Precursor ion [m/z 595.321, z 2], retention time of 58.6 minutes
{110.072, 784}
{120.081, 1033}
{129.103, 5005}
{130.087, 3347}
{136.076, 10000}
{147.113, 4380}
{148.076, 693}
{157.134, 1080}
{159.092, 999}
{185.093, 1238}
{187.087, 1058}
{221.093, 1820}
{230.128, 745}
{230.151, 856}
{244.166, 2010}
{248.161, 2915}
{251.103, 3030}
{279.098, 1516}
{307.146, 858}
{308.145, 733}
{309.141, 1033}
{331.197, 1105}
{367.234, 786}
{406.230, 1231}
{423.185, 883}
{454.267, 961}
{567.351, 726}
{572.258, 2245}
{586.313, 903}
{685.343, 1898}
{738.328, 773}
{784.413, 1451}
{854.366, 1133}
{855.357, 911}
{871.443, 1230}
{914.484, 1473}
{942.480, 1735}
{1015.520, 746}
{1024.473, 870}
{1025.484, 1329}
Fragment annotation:
ion	m/z
y1 +K	147.113
y2 +T	248.161
y4 +SA	406.230
b4	572.258
b5 +L	685.343
b6 +V	784.413
b7 +S	871.443
b8 +A	942.480
y1-18	129.103
y1-17	130.087
y2-18	230.151
a8	914.484
parent-18^2+	586.313
Imm-W	159.092
Proposed sequence: WRNDLVSATK
Est. probability: 99%
Also possible: none in contention
PTMs: none | Molecular formula: C52H84N16O16 | Theoretical neutral mass: 1188.6251 Da | Cleavages seen: 6 of 9 | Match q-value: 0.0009 | From protein: Inter-alpha-trypsin inhibitor heavy chain H2 (Itih2, Q61703) | Protein positions: 358-367 | Species: Mus musculus | Observed mass: 1188.627 Da | Peptide ends: one end was not made by the enzyme | Order taken from the database: W1-D4

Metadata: Species in the dataset: Homo sapiens and Mus musculus. Experimental condition: material: exosomes from cell culture supernatant; extract: sequential ultracentrifugation, tryptic digest. The proteins were cleaved with trypsin. MS2 fragmentation method: HCD.